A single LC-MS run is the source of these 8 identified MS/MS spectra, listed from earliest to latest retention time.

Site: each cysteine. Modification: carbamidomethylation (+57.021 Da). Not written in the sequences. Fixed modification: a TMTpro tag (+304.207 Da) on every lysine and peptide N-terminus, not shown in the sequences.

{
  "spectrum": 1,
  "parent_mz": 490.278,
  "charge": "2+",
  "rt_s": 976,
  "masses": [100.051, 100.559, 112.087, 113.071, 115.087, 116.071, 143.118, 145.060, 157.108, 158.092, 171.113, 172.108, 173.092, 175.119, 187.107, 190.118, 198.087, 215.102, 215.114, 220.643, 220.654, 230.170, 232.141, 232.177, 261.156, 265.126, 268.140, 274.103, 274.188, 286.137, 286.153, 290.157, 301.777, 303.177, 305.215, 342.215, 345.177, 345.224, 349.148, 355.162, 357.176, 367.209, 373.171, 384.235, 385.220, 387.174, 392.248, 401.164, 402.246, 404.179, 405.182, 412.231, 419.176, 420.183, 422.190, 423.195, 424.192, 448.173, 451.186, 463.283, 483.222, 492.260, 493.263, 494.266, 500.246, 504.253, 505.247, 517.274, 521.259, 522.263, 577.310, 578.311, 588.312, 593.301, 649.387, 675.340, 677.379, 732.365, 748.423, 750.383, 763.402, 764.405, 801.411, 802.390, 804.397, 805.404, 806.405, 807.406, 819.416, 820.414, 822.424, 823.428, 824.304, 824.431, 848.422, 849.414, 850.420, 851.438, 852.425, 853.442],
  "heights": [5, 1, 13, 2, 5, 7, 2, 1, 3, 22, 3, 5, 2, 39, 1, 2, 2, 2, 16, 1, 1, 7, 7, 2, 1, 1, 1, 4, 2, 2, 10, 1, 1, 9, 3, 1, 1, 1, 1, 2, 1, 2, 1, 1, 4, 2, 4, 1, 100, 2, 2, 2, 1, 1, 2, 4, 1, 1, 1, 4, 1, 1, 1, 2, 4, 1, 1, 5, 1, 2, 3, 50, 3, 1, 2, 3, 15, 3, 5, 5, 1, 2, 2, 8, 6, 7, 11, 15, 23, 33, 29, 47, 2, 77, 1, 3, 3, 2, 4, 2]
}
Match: SADVAGR
ID confidence: near certain, 99%
PTMs: only the fixed ones | Chemical formula: C34[13C]7H71N11[15N]2O14 | Bond coverage: 6 of 6 | Neutral mass: 978.541 Da | Order not fixed by the main ion series: none
Marked peaks: [(402.246, "y4"), (578.311, "b3"), (175.119, "y1"), (158.092, "y1-NH3"), (215.114, "y2-NH3"), (677.379, "b4"), (112.087, "immonium R-NH3"), (286.153, "y3-NH3"), (303.177, "y3"), (232.141, "y2"), (748.423, "b5"), (517.274, "y5"), (385.220, "y4-NH3"), (500.246, "y5-NH3"), (463.283, "b2"), (392.248, "b1"), (588.312, "y6"), (171.113, "int. VA"), (305.215, "cleaved tag"), (157.108, "y1-H2O"), (649.387, "a4"), (215.102, "int. DV"), (143.118, "int. VA-CO"), (357.176, "int. ADVA"), (384.235, "y4-H2O"), (187.107, "int. DV-CO")]

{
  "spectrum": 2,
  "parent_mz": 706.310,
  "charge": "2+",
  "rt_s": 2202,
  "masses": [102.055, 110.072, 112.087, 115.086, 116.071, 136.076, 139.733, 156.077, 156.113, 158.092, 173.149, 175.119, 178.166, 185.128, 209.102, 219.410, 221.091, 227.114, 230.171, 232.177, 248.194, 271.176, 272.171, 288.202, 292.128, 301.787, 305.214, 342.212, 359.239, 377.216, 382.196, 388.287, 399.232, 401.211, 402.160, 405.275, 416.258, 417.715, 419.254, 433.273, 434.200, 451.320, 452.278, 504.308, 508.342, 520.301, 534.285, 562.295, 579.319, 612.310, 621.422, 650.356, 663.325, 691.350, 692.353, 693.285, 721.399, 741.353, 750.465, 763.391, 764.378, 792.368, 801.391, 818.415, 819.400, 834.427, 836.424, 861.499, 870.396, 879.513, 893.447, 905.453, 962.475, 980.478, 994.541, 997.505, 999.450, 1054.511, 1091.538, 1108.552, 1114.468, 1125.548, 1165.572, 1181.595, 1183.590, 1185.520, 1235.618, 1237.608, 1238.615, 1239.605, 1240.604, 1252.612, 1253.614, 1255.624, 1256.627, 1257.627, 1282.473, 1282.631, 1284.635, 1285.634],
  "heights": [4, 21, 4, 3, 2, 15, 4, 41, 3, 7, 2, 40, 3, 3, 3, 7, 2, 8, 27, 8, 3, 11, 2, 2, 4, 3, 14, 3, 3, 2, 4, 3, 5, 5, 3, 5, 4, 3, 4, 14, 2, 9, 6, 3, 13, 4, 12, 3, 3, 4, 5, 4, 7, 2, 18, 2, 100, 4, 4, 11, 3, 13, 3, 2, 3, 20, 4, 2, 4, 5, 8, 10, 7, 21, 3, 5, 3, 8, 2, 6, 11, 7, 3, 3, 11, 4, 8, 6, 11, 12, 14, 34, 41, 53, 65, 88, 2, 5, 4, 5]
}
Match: FCEEEDAAH
ID confidence: very likely, 90%
PTMs: only the fixed ones | Chemical formula: C53[13C]7H87N13[15N]2O22S | Bond coverage: 8 of 8 | Neutral mass: 1410.605 Da | Order not fixed by the main ion series: none
Marked peaks: [(156.077, "y1"), (110.072, "immonium H"), (305.214, "cleaved tag"), (1114.468, "b6"), (227.114, "y2"), (452.278, "b1"), (102.055, "immonium E"), (1185.520, "b7"), (612.310, "b2"), (741.353, "b3"), (870.396, "b4"), (999.450, "b5"), (209.102, "y2-H2O")]
Likely interfering peptide: QSGDAAYGALR/2 at m/z 706.87, with y1 175.119, y2 288.202, y3 359.239, b2 520.301, b4 692.353, y7 721.399, b5 763.391, b6 834.427, y8 836.424, y9 893.447, y10 980.478, b8 1054.511, b9 1125.548

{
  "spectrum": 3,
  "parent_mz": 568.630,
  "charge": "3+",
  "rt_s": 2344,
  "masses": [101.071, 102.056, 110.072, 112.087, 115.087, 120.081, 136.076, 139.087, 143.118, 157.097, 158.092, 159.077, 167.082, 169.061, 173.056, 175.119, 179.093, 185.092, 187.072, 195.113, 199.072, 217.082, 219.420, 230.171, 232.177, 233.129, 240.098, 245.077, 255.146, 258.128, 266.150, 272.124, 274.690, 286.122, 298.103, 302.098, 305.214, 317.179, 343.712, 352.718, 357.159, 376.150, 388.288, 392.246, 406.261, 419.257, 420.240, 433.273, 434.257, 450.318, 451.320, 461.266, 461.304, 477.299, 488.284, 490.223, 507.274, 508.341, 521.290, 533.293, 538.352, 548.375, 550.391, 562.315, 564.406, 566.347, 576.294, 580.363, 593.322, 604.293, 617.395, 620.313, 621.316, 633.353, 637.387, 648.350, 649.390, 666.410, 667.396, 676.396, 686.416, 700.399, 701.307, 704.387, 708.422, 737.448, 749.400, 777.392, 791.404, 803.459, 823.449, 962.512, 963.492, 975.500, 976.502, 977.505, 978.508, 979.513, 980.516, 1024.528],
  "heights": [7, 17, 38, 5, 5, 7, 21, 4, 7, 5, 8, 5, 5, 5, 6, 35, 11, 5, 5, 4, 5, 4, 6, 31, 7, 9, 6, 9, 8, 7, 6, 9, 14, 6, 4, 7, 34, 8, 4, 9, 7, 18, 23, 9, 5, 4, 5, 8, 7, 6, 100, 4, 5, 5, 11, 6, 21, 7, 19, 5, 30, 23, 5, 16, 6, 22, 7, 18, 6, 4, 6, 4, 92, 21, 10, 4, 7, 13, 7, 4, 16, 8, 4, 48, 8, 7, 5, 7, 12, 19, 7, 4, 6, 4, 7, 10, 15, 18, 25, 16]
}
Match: SDNPYDAADK
ID confidence: near certain, 99%
PTMs: only the fixed ones | Chemical formula: C61[13C]14H116N14[15N]4O26 | Bond coverage: 8 of 9 | Neutral mass: 1702.868 Da | Order not fixed by the main ion series: P4-Y5
Marked peaks: [(451.320, "y1"), (621.316, "b3"), (305.214, "cleaved tag"), (566.347, "y2"), (136.076, "immonium Y"), (507.274, "b2"), (376.150, "int. PYD"), (637.387, "y3"), (392.246, "b1"), (708.422, "y4"), (823.449, "y5"), (593.322, "a3"), (604.293, "b3-NH3")]

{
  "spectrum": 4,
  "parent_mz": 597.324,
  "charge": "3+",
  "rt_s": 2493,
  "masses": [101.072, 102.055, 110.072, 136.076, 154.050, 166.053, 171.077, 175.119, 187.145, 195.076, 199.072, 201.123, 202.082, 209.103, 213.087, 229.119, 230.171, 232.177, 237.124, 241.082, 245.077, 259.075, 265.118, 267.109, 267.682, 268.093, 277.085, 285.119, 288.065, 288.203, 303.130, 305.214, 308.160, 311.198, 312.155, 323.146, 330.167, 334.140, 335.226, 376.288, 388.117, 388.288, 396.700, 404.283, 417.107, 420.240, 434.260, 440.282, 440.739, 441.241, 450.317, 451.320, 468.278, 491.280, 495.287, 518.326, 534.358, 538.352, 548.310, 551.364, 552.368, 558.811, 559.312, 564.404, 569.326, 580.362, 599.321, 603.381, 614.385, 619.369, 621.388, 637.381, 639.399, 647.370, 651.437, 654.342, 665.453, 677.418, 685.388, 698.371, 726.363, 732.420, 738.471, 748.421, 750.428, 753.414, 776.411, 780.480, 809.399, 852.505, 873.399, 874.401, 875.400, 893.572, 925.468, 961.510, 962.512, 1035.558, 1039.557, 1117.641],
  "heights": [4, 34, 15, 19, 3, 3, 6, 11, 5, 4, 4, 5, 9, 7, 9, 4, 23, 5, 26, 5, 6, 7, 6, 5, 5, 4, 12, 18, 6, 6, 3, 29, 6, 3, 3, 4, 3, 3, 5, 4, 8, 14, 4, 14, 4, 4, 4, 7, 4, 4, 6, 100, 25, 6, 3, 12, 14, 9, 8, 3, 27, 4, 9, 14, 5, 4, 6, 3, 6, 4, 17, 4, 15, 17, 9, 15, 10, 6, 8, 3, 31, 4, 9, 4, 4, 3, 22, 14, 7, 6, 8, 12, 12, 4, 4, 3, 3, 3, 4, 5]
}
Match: VNEEM[+15.9949]ESSLK
ID confidence: near certain, 99%
PTMs: oxidation on M5 | Chemical formula: C63[13C]14H130N14[15N]4O27S | Bond coverage: 9 of 9 | Neutral mass: 1788.950 Da | Order not fixed by the main ion series: none
Marked peaks: [(451.320, "y1"), (102.055, "immonium E"), (305.214, "cleaved tag"), (776.411, "b4"), (647.370, "b3"), (564.404, "y2"), (404.283, "b1"), (518.326, "b2"), (651.437, "y3"), (738.471, "y4"), (434.260, "y5^2+"), (619.369, "a3"), (376.288, "a1"), (748.421, "a4")]

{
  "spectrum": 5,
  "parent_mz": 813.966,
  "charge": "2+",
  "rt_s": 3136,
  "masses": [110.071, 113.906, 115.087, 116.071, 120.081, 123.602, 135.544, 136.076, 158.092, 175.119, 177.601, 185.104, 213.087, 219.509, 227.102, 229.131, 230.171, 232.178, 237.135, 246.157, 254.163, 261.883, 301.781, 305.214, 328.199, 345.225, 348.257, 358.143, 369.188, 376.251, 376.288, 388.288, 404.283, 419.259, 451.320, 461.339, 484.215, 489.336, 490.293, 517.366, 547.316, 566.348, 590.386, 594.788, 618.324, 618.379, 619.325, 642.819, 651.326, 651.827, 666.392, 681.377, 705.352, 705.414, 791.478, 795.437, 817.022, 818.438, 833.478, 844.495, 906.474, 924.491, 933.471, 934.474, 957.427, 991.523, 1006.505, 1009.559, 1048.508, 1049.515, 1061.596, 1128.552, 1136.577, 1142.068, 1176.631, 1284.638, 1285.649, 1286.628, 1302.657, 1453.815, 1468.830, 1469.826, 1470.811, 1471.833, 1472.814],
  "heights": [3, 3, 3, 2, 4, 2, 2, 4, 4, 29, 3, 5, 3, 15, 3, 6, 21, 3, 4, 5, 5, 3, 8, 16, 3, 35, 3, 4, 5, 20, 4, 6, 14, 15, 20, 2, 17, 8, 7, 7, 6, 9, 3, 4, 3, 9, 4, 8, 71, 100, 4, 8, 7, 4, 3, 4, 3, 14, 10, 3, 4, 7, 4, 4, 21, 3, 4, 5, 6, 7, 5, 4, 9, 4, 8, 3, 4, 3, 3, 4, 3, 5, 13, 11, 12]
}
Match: ALESQIDDK
ID confidence: very likely, 90%
PTMs: only the fixed ones | Chemical formula: C58[13C]14H121N13[15N]4O24 | Bond coverage: 8 of 8 | Neutral mass: 1625.917 Da | Order not fixed by the main ion series: none
Marked peaks: [(451.320, "y1"), (376.251, "b1"), (305.214, "cleaved tag"), (833.478, "b5"), (566.348, "y2"), (618.379, "b3"), (489.336, "b2"), (681.377, "y3"), (1061.596, "b7"), (1009.559, "y6"), (705.414, "b4"), (590.386, "a3"), (348.257, "a1"), (461.339, "a2")]

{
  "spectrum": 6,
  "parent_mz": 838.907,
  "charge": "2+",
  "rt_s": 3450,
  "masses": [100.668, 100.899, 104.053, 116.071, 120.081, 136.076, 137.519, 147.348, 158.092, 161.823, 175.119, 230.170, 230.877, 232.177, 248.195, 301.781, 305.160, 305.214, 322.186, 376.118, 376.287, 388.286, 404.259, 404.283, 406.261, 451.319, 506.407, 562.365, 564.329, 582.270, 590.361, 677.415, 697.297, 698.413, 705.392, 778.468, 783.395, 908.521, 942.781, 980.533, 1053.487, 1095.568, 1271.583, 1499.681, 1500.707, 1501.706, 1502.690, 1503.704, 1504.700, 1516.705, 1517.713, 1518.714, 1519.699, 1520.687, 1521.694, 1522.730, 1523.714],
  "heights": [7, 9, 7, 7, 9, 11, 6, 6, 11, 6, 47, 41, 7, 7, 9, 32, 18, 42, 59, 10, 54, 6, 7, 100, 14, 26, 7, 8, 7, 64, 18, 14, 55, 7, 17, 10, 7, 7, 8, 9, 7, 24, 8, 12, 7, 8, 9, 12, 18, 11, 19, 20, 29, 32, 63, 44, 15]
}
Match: TGTLTSDDMEFR
ID confidence: near certain, 99%
PTMs: only the fixed ones | Chemical formula: C64[13C]7H114N16[15N]2O26S | Bond coverage: 8 of 11 | Neutral mass: 1675.799 Da | Order not fixed by the main ion series: G2-T3, S6-D7, M9-E10
Marked peaks: [(582.270, "y4"), (322.186, "y2"), (697.297, "y5"), (175.119, "y1"), (305.214, "cleaved tag"), (1095.568, "b8"), (305.160, "y2-NH3"), (1504.700, "b11 13C2"), (406.261, "b1"), (677.415, "b4"), (1503.704, "b11 13C"), (158.092, "y1-NH3"), (376.118, "int. DME"), (778.468, "b5"), (120.081, "immonium F"), (980.533, "b7"), (1502.690, "b11"), (104.053, "immonium M"), (564.329, "b3")]

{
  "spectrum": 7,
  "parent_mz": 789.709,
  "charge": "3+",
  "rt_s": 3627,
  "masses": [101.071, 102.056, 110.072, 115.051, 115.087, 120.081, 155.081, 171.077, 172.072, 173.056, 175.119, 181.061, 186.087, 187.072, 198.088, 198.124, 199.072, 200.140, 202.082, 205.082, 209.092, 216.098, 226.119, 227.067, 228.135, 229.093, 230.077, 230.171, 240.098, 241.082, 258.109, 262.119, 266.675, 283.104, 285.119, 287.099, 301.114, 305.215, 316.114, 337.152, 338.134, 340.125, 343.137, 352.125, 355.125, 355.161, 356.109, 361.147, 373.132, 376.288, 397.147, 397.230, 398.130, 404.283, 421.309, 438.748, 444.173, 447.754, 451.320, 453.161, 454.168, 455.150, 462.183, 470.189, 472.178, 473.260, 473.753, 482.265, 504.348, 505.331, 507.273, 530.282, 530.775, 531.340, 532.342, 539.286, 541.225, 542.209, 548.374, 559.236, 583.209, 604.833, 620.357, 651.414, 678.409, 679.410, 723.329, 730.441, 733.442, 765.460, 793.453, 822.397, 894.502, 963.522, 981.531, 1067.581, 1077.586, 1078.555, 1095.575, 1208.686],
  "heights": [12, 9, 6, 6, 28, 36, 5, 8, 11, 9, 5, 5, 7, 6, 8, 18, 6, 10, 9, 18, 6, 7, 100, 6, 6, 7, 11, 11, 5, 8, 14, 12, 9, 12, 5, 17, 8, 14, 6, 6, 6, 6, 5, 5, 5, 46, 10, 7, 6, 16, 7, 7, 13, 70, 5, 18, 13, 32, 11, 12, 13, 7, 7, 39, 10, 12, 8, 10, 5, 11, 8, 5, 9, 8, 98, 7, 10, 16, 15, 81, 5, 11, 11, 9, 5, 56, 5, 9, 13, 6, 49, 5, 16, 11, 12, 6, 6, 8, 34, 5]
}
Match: VQFNTSNIEGGGDGQPQEDA
ID confidence: near certain, 99%
PTMs: only the fixed ones | Chemical formula: C92[13C]7H152N26[15N]2O39 | Bond coverage: 10 of 19 | Neutral mass: 2366.105 Da | Order not fixed by the main ion series: I8-Q15, Q17-E18, D19-A20
Marked peaks: [(226.119, "int. QP"), (532.342, "b2"), (559.236, "y5"), (404.283, "b1"), (679.410, "b3"), (793.453, "b4"), (355.161, "int. PQE"), (470.189, "int. PQED"), (120.081, "immonium F"), (1095.575, "b7"), (198.124, "int. QP-CO"), (205.082, "y2"), (287.099, "int. GGGD"), (894.502, "b5"), (376.288, "a1"), (542.209, "y5-NH3"), (305.215, "cleaved tag"), (258.109, "int. QE"), (444.173, "y4-H2O"), (981.531, "b6"), (262.119, "int. FN"), (101.071, "immonium Q"), (172.072, "int. GGG"), (963.522, "b6-H2O"), (230.077, "int. GGD"), (200.140, "int. NI-CO"), (541.225, "y5-H2O"), (651.414, "a3"), (202.082, "int. SN"), (102.056, "immonium E"), (173.056, "int. GD"), (1078.555, "b7-NH3"), (198.088, "int. NT-H2O"), (301.114, "int. DGQ"), (216.098, "int. NT"), (186.087, "int. GQ"), (462.183, "y4"), (316.114, "y3-H2O"), (373.132, "int. QED"), (337.152, "int. PQE-H2O"), (187.072, "y2-H2O"), (228.135, "int. NI"), (115.051, "int. GG"), (765.460, "a4"), (1067.581, "a7"), (240.098, "int. QE-H2O"), (504.348, "a2"), (355.125, "int. QED-H2O")]

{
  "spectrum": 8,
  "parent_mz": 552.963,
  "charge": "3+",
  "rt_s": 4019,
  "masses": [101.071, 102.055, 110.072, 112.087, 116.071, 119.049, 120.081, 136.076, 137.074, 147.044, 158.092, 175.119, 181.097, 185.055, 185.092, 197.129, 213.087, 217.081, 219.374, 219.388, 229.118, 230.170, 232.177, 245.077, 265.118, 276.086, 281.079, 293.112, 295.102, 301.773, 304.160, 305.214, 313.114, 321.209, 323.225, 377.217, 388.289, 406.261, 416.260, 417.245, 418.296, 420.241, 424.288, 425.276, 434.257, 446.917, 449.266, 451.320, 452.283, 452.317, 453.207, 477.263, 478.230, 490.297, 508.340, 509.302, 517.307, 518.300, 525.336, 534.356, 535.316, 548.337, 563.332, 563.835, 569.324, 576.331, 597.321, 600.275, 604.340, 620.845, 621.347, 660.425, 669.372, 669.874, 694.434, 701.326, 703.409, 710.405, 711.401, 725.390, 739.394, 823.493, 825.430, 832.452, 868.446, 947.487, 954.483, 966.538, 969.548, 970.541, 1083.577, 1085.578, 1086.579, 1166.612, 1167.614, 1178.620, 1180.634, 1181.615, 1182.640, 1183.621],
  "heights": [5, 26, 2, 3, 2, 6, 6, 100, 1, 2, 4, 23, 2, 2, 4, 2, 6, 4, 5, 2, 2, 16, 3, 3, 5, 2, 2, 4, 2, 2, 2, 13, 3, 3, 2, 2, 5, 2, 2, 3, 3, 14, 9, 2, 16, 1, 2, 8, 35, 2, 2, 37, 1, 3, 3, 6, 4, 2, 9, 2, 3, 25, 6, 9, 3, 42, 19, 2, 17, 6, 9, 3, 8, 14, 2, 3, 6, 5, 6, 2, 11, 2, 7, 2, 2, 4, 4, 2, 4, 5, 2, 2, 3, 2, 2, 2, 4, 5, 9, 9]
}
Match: EYIDEVSTQLR
ID confidence: near certain, 99%
PTMs: only the fixed ones | Chemical formula: C66[13C]7H118N16[15N]2O25 | Bond coverage: 9 of 10 | Neutral mass: 1655.867 Da | Order not fixed by the main ion series: Q9-L10
Marked peaks: [(136.076, "immonium Y"), (102.055, "immonium E"), (175.119, "y1"), (597.321, "b2"), (604.340, "y5"), (434.257, "b1"), (305.214, "cleaved tag"), (825.430, "b4"), (703.409, "y6"), (101.071, "immonium Q"), (710.405, "b3"), (947.487, "y8"), (158.092, "y1-NH3"), (954.483, "b5"), (517.307, "y4"), (569.324, "a2"), (112.087, "immonium R-NH3"), (416.260, "y3"), (406.261, "a1"), (832.452, "y7")]

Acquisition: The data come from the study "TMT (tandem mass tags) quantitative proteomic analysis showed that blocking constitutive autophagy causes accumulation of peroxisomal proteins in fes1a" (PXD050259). organism=Arabidopsis thaliana. The study asks how autophagy contributes to acquired thermotolerance in Arabidopsis lacking the HSP70 co-chaperone FES1a. atg7 and atg7 fes1a seedlings were heat-acclimated, exposed to lethal heat stress and allowed to recover for 24 h, with unstressed seedlings as controls, in three biological replicates. Proteomes were compared by TMT quantitative proteomics. The protein sample was treated with trypsin for digestion. Instrument: Q Exactive HF (fragmentation by HCD).